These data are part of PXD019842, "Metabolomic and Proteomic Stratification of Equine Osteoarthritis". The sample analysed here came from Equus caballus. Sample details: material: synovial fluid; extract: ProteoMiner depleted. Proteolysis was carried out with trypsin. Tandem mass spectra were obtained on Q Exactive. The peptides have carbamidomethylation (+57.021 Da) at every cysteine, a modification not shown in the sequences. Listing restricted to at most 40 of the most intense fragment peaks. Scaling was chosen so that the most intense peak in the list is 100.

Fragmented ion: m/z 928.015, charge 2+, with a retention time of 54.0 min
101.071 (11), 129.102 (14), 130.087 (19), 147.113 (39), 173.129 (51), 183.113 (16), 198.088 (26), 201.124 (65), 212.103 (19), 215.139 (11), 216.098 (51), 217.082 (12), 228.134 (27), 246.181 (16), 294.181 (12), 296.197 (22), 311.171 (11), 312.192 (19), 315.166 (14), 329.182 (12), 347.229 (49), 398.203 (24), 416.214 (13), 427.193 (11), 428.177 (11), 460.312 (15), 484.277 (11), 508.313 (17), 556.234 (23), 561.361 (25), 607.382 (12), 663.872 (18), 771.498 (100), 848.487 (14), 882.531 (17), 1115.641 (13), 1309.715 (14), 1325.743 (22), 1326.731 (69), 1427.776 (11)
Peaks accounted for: y1 +K = 147.11, y2 +V = 246.18, y3 +T = 347.23, y4 +I = 460.31, y5 +T = 561.36, y7 +PL = 771.50, y10 +SQ[Deamidated]Q = 1115.64, y12 +PN = 1326.73, y12^2 = 663.87, y13 +T = 1427.78, b2 +LS = 201.12, y1-H2O = 129.10, y1-NH3 = 130.09, y8-NH3 = 882.53, b2-H2O = 183.11, b3-H2O = 296.20, a2 = 173.13, int(NT-H2O) = 198.09, int(PN) = 212.10, int(LT) = 215.14, int(NT) = 216.10, int(SQ[Deamidated]) = 217.08, int(IN) = 228.13, int(PLT-H2O) = 294.18, int(INT-H2O) = 311.17, int(PLT) = 312.19, int(SIN) = 315.17, int(INT) = 329.18, int(SINT) = 416.21, int(NTPN) = 427.19, int(PNSQ[Deamidated]) = 428.18, int(PNSQ[Deamidated]Q) = 556.23, imm Q = 101.07
Rank 1: LSINTPNSQ[Deamidated]QPLTITVK (fair); LSINTPNSQQ[Deamidated]PLTITVK (speculative)
Same sequence; the site is what is uncertain.
Source protein: Complement C3 (C3, A0A9L0RG95)
Residues: 481-497
Measured neutral mass: 1854.015 Da